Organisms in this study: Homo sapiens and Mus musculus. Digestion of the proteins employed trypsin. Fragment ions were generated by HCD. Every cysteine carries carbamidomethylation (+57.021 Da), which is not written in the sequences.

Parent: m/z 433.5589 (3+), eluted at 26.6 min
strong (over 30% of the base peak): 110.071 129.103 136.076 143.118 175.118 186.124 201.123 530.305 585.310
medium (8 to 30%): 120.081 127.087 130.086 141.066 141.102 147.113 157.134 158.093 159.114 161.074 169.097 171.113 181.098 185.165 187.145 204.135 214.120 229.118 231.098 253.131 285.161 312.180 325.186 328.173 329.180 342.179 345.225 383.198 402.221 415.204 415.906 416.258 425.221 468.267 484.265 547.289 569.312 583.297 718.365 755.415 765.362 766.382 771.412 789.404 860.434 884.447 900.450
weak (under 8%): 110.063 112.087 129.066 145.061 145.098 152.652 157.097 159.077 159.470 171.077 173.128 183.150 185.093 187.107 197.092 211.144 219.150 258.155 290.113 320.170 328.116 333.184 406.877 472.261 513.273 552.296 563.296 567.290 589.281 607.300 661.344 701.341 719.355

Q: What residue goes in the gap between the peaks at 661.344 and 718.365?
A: Here the gap is 57.021, a match for glycine (G) with its residue mass of 57.021.

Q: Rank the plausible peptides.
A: NVGAPAAGMNAAVR
How sure: high, 99%
Runners-up: none in contention

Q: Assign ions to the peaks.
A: 112.09 [immonium R-NH3] | 158.09 [y1-NH3] | 175.12 [y1] | 186.12 [a2] | 197.09 [b2-NH3] | 214.12 [b2] | 253.13 [b3-H2O] | 325.19 [internal VGAP] | 342.18 [b4] | 345.23 [y3] | 416.26 [y4] | 513.27 [y5-NH3] | 530.31 [y5] | 563.30 [b7-H2O] | 661.34 [y6] | 701.34 [y7-NH3] | 718.37 [y7] | 789.40 [y8] | 860.43 [y9]

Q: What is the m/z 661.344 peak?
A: At m/z 661.344: y6, corresponding to the last 6 residues (MNAAVR), charge 1+.